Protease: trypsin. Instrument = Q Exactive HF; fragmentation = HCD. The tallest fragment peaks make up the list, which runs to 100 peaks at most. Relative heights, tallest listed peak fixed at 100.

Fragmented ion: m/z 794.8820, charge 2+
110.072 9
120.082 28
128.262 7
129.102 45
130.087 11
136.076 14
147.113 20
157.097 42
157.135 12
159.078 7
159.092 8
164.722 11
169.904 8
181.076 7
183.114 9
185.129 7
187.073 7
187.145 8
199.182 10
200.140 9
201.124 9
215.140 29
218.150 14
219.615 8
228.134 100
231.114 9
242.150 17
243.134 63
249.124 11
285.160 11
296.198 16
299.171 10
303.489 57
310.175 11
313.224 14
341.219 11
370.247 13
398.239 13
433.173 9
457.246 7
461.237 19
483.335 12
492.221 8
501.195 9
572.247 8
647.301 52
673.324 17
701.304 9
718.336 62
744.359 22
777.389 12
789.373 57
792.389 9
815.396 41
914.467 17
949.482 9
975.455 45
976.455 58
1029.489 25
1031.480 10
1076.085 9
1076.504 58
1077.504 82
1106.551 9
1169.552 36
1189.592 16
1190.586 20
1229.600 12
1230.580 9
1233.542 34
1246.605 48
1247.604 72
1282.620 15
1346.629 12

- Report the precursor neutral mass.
  In daltons, 1587.749, from (m/z − 1.00728) × 2.

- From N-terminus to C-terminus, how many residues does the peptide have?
  The peptide has 14 residues.

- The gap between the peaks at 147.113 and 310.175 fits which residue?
  The residue mass of tyrosine (Y) is 163.063, which matches the gap of 163.062.

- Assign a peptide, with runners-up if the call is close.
  1. IEIGM(ox)DVAASEFYK [99%]

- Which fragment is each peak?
  147.113 [y1] | 310.175 [y2] | 457.246 [y3] | 673.324 [y5] | 744.359 [y6] | 815.396 [y7] | 914.467 [y8] | 1029.489 [y9] | 1233.542 [y11] | 1346.629 [y12] | 243.134 [b2] | 129.102 [y1-H2O] | 130.087 [y1-NH3] | 1169.552 [y11-CH4SO] | 215.140 [a2] | 242.150 [int VAA] | 120.082 [imm. F] | 136.076 [imm. Y]
Further peaks fit a co-eluting peptide: GVALGLTWAAGENEAK (2+), giving 157.097 [b2] | 218.150 [y2] | 228.134 [b3] | 341.219 [b4] | 398.239 [b5] | 461.237 [y4] | 647.301 [y6] | 718.336 [y7] | 789.373 [y8] | 975.455 [y9] | 1076.504 [y10] | 1189.592 [y11] | 1246.605 [y12]